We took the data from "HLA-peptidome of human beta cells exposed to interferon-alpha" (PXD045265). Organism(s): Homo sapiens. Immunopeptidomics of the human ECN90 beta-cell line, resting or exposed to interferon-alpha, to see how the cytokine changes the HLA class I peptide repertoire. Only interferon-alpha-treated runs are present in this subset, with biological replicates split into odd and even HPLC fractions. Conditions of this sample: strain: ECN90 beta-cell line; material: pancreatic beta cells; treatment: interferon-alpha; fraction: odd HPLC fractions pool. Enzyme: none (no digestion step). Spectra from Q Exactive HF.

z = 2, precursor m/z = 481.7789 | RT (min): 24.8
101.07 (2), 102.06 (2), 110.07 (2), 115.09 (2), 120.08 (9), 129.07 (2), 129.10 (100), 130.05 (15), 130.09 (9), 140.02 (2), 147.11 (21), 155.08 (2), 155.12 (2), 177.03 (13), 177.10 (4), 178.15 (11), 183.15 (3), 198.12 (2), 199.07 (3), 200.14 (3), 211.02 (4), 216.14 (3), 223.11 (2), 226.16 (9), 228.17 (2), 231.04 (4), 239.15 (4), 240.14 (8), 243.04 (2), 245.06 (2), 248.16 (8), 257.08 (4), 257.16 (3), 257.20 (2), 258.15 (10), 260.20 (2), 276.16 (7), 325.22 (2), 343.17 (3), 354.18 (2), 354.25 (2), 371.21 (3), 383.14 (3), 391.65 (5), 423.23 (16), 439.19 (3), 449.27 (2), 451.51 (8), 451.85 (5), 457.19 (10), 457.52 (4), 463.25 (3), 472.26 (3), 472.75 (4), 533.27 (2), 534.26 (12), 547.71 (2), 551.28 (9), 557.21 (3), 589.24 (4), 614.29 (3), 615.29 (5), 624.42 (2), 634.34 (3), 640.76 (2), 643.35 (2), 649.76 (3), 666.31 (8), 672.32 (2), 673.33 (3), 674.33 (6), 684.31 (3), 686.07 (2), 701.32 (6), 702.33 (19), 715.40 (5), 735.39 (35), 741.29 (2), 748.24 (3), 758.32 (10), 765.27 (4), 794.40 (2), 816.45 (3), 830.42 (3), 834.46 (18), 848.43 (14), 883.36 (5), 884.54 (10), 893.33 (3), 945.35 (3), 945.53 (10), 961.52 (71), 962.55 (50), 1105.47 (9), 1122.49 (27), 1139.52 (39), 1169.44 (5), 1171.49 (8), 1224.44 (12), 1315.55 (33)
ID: KVTGSLETK
Match confidence: probable, 90%
Modified residues: none
Molecular formula: C41H75N11O15
Error: -1.2 ppm
Bonds covered: 5 of 8
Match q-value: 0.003
Protein: Non-selective voltage-gated ion channel VDAC1 (VDAC1, P21796)
Species: Homo sapiens
Precursor neutral mass: 961.543 Da
Order taken from the database: G4-E7
Annotated peaks: immonium E 102.06 | y1-H2O 129.10 | y1-NH3 130.09 | y1 147.11 | b2 228.17 | y2 248.16 | y6 634.34 | b7 715.40 | y7 735.39 | b8 816.45 | y8 834.46 | prec 962.55